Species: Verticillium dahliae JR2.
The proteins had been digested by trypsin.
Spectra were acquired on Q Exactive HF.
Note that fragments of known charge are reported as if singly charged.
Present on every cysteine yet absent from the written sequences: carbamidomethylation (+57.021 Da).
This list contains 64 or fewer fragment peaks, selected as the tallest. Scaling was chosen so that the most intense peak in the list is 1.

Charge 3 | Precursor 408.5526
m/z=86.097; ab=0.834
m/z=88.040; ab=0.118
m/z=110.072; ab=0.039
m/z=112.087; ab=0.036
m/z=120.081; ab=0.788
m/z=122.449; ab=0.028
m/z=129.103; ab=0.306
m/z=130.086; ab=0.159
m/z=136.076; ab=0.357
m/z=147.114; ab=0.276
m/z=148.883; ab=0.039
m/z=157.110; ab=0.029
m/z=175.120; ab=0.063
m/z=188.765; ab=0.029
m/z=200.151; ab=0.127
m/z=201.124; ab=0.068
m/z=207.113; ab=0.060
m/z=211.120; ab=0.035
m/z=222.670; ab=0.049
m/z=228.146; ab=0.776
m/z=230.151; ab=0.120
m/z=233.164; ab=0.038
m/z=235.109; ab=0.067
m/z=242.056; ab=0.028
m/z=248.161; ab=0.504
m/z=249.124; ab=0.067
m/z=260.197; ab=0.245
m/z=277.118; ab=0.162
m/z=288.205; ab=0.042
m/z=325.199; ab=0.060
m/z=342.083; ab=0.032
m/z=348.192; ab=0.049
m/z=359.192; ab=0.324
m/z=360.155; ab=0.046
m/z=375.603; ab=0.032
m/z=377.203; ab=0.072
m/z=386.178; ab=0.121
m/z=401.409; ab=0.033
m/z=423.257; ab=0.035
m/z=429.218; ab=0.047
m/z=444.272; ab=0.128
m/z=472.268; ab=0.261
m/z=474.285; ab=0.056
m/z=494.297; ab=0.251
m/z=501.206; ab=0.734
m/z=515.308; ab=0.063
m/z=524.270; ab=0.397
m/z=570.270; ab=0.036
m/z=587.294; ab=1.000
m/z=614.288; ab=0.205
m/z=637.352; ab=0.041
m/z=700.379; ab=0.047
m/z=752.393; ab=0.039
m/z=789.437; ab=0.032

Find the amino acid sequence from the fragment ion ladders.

The precursor has m/z 408.5526 and charge 3+, which gives a neutral mass of 1222.636 Da.

y series from the C-terminal end, starting value H2O + H+ (19.018):
y1 147.114: +128.096 = K
y2 248.161: +101.047 = T
y3 377.203: +129.042 = E
y4 524.270: +147.067 = F
y5 637.352: +113.082 = L/I
Remaining mass between the last y ion and MH+: 586.29 = a stretch that the mass alone does not identify

b series, reading in from the N-terminus, initial value a proton (1.007):
b2 228.146: +227.139 = tentatively A + R, or L/I + N, or Q + V, order unknown
b3 325.199: +97.053 = P
b4 472.268: +147.069 = F
b5 587.294: +115.026 = D
b6 700.379: +113.085 = L/I

So far the sequence reads {227.139}PFDLFETK, with masses in place of the unread parts. L is written for L/I.

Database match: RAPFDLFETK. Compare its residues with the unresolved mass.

227.139: RA, 227.138 by calculation
The peptide's calculated mass is 1222.635 Da.

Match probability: 0.99
Fragment matches: 86.10 [immonium L/I] | 88.04 [immonium D] | 112.09 [immonium R-NH3] | 120.08 [immonium F] | 129.10 [y1-H2O] | 130.09 [y1-NH3] | 147.11 [y1] | 200.15 [a2] | 211.12 [b2-NH3] | 228.15 [b2] | 230.15 [y2-H2O] | 248.16 [y2] | 249.12 [int. FE-CO] | 277.12 [int. FE] | 325.20 [b3] | 359.19 [y3-H2O] | 360.16 [int. PFD] | 377.20 [y3] | 444.27 [a4] | 472.27 [b4] | 524.27 [y4] | 570.27 [b5-NH3] | 587.29 [b5] | 637.35 [y5] | 700.38 [b6]